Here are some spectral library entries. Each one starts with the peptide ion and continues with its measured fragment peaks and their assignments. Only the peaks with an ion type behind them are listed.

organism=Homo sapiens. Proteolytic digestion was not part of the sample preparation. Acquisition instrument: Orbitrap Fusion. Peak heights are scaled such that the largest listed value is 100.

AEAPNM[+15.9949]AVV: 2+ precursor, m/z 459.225
```text
| 701.290 | 12 | (b7)
| 684.269 | 3 | (b7-NH3)
| 683.280 | 5 | (b7-H2O)
| 673.297 | 4 | (a7)
| 637.294 | 22 | (b7-CH4SO)
| 630.256 | 100 | (b6)
| 613.229 | 11 | (b6-NH3)
| 612.246 | 4 | (b6-H2O)
| 602.259 | 5 | (a6)
| 566.257 | 11 | (b6-CH4SO)
| 529.246 | 5 | (int. PNM[+15.9949]AV)
| 483.221 | 87 | (b5)
| 466.193 | 3 | (b5-NH3)
| 430.176 | 96 | (int. APNM[+15.9949])
| 359.139 | 74 | (int. PNM[+15.9949])
| 333.123 | 12 | (int. NM[+15.9949]A)
| 318.149 | 5 | (int. M[+15.9949]AV)
| 283.140 | 10 | (int. APN)
| 272.125 | 9 | (b3)
| 201.088 | 78 | (b2)
| 173.092 | 68 | (a2)
| 118.086 | 47 | (y1)
| 102.054 | 19 | (Imm-E)
```
Posterior probability: 0.99

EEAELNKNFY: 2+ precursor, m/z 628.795
```text
| 998.495 | 21 | (y8)
| 981.466 | 10 | (y8-NH3)
| 928.443 | 28 | (b8)
| 911.416 | 22 | (b8-NH3)
| 910.430 | 74 | (b8-H2O)
| 798.417 | 24 | (y6)
| 781.389 | 31 | (y6-NH3)
| 685.331 | 28 | (y5)
| 668.305 | 33 | (y5-NH3)
| 571.289 | 34 | (y4)
| 554.259 | 21 | (y4-NH3)
| 504.258 | 19 | (int. NKNF)
| 470.274 | 24 | (int. LNKN)
| 441.162 | 29 | (b4-H2O)
| 428.216 | 4 | (int. AELN)
| 391.198 | 5 | (y6-NH3++)
| 357.189 | 15 | (int. NKN)
| 356.230 | 12 | (int. LNK)
| 330.130 | 18 | (b3)
| 329.149 | 18 | (y2)
| 314.172 | 14 | (int. AEL)
| 312.119 | 48 | (b3-H2O)
| 262.120 | 13 | (int. NF)
| 259.093 | 42 | (b2)
| 243.146 | 37 | (int. NK)
| 241.082 | 45 | (b2-H2O)
| 234.125 | 15 | (int. NF-CO)
| 231.098 | 76 | (a2)
| 228.134 | 6 | (int. LN)
| 201.087 | 59 | (int. EA)
| 182.081 | 45 | (y1)
| 173.092 | 12 | (int. EA-CO)
| 136.076 | 55 | (Imm-Y)
| 120.081 | 100 | (Imm-F)
| 102.054 | 38 | (a1)
```
Posterior probability: 0.99

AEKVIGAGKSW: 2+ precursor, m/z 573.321
```text
| 945.558 | 6 | (y9)
| 941.548 | 5 | (b10)
| 854.513 | 10 | (b9)
| 817.455 | 33 | (y8)
| 726.415 | 5 | (b8)
| 718.390 | 84 | (y7)
| 700.378 | 5 | (y7-H2O)
| 669.398 | 8 | (b7)
| 605.306 | 69 | (y6)
| 598.353 | 4 | (b6)
| 587.295 | 4 | (y6-H2O)
| 548.283 | 14 | (y5)
| 541.334 | 15 | (b5)
| 477.246 | 24 | (y4)
| 473.280 | 15 | (y9++)
| 428.250 | 100 | (b4)
| 420.225 | 11 | (y3)
| 410.241 | 40 | (b4-H2O)
| 400.257 | 8 | (a4)
| 344.193 | 3 | (int. AGKS)
| 329.182 | 21 | (b3)
| 314.184 | 21 | (int. GAGK)
| 311.172 | 4 | (b3-H2O)
| 299.172 | 10 | (int. IGAG)
| 292.130 | 31 | (y2)
| 270.183 | 3 | (int. VIG)
| 257.161 | 16 | (int. AGK)
| 205.097 | 28 | (y1)
| 201.088 | 19 | (b2)
| 173.092 | 25 | (a2)
| 159.091 | 10 | (Imm-W)
| 102.055 | 4 | (Imm-E)
```
Posterior probability: 0.99

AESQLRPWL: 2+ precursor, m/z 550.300
```text
| 899.511 | 100 | (y7)
| 812.476 | 17 | (y6)
| 795.449 | 5 | (y6-NH3)
| 685.362 | 14 | (b6)
| 684.421 | 44 | (y5)
| 571.336 | 26 | (y4)
| 485.284 | 4 | (int. SQLR)
| 415.233 | 7 | (y3)
| 201.087 | 19 | (b2)
| 173.092 | 33 | (a2)
| 102.055 | 10 | (Imm-E)
| 101.070 | 3 | (Imm-Q)
```
Posterior probability: 0.99

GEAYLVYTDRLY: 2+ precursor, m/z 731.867
```text
| 1205.617 | 15 | (y9)
| 1042.562 | 42 | (y8)
| 929.473 | 67 | (y7)
| 830.406 | 100 | (y6)
| 667.338 | 14 | (y5)
| 451.264 | 10 | (y3)
| 258.109 | 40 | (b3)
| 187.072 | 25 | (b2)
| 159.077 | 9 | (a2)
| 136.076 | 29 | (Imm-Y)
```
Posterior probability: 0.99

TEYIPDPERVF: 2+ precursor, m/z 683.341
```text
| 1135.573 | 9 | (y9)
| 972.515 | 4 | (y8)
| 859.431 | 65 | (y7)
| 762.378 | 3 | (y6)
| 694.353 | 1 | (int. PDPERV)
| 647.352 | 100 | (y5)
| 630.326 | 2 | (y5-NH3)
| 421.257 | 2 | (y3)
| 394.161 | 25 | (b3)
| 383.205 | 3 | (int. PER)
| 231.098 | 42 | (b2)
| 227.103 | 1 | (int. PE)
| 213.087 | 1 | (b2-H2O)
| 203.103 | 10 | (a2)
| 136.076 | 11 | (Imm-Y)
| 120.081 | 1 | (Imm-F)
```
Posterior probability: 0.99